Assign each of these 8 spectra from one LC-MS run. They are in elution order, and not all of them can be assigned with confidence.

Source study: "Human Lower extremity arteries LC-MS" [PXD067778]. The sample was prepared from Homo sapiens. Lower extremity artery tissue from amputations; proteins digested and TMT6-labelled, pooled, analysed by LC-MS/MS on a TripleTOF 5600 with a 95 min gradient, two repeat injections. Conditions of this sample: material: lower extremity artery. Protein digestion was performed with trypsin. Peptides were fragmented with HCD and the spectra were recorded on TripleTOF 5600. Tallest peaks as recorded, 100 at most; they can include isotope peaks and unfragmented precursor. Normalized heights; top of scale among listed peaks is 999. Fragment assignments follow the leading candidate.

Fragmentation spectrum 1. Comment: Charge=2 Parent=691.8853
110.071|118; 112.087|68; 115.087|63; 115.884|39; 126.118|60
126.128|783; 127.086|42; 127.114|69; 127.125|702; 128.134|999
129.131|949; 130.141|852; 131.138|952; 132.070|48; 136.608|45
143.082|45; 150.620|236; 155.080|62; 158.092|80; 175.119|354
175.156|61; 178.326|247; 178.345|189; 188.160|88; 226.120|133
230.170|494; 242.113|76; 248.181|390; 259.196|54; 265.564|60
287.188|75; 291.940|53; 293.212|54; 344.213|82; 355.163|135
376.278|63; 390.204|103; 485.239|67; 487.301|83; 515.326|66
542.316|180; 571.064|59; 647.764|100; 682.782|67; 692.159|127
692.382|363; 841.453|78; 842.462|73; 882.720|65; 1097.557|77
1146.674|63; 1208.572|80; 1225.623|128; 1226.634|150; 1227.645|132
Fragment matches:
mz,ion
112.09,imm. R-NH3
126.12,tag reporter
126.13,tag reporter
127.13,tag reporter
128.13,tag reporter
129.13,tag reporter
130.14,tag reporter
131.14,tag reporter
158.09,y(1)-NH3
175.12,y(1)
230.17,tag ion
259.20,a(1)
287.19,b(1)
344.21,b(2)
355.16,internal PQE
487.30,y(4)
542.32,b(4)
841.45,y(7)
842.46,y(7) 13C
Call: [+229.1629]-GGPTPQEAIQR, probability 0.75

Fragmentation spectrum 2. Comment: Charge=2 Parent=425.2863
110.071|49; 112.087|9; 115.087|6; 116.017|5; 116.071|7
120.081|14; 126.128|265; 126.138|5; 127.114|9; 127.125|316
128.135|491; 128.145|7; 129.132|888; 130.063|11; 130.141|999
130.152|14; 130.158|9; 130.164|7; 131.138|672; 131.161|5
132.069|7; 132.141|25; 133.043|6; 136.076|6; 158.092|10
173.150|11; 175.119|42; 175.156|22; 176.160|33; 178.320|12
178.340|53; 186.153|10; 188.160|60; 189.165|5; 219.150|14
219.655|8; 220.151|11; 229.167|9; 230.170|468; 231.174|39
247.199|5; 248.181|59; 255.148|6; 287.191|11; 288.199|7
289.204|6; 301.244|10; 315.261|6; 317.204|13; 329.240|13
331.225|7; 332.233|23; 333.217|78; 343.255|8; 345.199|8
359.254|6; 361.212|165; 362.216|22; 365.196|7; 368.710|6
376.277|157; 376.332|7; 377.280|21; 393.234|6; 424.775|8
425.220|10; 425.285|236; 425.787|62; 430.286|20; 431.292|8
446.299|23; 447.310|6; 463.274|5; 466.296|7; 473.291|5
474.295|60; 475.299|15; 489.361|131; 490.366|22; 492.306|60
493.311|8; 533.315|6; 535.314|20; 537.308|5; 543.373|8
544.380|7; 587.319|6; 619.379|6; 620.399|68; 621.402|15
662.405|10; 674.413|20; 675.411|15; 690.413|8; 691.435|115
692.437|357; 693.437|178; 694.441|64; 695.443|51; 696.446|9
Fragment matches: no assignments
Call: unknown

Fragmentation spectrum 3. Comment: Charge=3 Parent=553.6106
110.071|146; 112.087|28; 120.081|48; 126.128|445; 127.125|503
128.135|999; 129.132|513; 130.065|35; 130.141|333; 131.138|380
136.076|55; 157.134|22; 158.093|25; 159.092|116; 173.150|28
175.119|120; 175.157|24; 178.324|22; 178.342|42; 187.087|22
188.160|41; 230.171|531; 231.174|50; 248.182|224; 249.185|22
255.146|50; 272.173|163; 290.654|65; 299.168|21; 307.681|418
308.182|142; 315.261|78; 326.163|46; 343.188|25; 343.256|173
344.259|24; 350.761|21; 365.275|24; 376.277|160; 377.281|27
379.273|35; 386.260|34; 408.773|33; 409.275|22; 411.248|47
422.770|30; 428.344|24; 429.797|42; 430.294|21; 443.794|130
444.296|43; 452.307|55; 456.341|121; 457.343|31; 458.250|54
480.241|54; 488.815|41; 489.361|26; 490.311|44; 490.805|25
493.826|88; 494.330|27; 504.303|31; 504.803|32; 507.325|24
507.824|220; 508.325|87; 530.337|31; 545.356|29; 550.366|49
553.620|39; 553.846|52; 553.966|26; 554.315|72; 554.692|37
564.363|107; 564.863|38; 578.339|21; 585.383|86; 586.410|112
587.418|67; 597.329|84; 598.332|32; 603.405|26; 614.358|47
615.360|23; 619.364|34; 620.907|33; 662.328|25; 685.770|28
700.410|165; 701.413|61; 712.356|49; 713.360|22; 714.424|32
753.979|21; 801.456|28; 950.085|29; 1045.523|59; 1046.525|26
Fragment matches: no assignments
Call: not identified

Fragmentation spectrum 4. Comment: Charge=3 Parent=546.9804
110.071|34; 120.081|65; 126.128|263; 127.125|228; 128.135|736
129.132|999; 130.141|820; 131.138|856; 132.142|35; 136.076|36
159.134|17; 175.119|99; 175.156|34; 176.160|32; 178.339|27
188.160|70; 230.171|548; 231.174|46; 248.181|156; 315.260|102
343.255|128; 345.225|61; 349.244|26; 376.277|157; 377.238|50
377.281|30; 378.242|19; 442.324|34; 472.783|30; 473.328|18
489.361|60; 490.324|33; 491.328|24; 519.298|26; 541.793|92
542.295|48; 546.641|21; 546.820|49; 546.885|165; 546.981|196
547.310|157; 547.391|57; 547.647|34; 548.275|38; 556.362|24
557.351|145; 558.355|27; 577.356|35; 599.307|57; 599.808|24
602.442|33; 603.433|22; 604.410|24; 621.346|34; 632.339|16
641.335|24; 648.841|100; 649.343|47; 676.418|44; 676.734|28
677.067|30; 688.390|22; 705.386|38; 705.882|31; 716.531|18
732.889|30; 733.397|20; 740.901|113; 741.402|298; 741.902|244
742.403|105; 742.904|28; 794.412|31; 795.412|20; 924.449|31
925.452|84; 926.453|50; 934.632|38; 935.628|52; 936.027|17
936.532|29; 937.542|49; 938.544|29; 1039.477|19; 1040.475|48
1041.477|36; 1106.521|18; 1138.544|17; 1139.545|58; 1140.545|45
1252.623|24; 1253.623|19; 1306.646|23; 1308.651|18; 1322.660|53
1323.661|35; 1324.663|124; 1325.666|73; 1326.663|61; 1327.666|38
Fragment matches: no assignments
Call: no reliable match

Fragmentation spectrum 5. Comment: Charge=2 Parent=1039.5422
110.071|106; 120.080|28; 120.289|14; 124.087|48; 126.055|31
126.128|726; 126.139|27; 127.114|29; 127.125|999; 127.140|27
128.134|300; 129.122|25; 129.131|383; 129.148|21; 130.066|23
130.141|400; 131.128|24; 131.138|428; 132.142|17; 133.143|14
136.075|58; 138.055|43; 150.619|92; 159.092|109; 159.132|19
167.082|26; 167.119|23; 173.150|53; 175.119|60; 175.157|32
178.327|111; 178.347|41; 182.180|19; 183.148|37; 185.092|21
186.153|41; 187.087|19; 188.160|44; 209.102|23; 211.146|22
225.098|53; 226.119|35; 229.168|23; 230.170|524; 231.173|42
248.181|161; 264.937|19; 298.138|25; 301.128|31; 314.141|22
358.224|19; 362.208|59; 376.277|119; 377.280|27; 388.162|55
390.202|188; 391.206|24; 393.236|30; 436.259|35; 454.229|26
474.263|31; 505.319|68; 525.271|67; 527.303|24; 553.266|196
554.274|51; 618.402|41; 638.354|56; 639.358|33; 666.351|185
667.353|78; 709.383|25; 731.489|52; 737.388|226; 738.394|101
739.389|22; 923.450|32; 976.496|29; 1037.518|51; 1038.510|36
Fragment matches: no assignments
Call: no confident match

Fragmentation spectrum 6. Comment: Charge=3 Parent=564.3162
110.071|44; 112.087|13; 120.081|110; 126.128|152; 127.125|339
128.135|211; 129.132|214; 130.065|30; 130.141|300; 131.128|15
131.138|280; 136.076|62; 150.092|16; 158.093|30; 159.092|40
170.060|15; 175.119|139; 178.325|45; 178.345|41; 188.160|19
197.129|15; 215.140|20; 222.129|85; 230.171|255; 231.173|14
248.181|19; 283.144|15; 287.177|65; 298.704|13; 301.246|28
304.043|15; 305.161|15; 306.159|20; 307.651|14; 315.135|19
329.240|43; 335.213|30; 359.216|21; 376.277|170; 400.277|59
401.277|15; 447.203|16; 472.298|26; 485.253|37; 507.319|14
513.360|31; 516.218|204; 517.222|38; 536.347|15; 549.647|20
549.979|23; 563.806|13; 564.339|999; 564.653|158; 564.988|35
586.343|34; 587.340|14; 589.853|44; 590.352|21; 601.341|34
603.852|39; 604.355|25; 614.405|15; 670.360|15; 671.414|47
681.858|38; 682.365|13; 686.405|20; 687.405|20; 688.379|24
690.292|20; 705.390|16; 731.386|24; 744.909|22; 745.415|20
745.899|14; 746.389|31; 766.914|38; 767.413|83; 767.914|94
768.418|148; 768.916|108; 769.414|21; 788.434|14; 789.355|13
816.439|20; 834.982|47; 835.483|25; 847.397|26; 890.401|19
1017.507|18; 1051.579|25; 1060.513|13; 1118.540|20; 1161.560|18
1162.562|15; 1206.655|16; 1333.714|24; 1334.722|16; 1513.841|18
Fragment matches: no assignments
Call: unassigned

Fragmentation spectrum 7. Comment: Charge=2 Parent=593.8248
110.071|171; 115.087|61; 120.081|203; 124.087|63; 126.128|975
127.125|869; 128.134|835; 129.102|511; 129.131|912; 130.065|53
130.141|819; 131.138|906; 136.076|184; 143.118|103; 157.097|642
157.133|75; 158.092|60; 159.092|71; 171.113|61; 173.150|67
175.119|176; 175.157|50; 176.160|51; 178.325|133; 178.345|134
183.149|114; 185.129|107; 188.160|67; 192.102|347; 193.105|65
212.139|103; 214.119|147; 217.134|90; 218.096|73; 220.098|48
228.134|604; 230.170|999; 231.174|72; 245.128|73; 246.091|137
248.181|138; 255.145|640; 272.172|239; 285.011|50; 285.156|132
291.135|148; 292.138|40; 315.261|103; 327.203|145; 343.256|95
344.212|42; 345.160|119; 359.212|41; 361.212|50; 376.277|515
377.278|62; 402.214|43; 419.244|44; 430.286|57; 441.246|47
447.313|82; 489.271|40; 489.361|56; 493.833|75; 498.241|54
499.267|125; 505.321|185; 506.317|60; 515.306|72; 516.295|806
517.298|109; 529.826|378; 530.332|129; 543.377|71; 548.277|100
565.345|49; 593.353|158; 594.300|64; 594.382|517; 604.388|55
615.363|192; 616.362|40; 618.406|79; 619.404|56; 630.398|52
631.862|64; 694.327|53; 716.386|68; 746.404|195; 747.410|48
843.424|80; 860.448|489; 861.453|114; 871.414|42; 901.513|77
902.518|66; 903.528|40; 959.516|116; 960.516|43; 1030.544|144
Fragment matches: no assignments
Call: no confident match

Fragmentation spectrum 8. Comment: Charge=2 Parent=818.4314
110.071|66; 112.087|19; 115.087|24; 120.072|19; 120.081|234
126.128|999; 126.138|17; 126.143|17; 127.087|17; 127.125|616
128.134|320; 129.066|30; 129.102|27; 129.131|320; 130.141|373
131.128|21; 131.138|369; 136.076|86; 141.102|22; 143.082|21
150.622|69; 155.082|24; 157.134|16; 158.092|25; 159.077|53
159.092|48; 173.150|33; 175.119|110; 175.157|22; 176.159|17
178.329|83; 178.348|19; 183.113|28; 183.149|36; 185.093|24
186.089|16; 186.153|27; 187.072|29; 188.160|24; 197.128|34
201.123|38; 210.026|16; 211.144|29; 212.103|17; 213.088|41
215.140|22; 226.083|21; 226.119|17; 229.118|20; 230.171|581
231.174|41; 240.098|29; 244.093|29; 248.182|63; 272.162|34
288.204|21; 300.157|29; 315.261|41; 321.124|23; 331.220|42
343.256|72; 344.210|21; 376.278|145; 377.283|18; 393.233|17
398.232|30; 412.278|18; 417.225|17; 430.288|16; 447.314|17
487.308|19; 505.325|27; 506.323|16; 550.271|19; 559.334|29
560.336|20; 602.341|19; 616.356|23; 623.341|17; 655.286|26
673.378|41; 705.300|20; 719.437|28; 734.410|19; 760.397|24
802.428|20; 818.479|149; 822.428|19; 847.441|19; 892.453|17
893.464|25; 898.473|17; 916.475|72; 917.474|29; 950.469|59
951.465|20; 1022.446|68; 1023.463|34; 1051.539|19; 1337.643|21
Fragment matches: no assignments
Call: unknown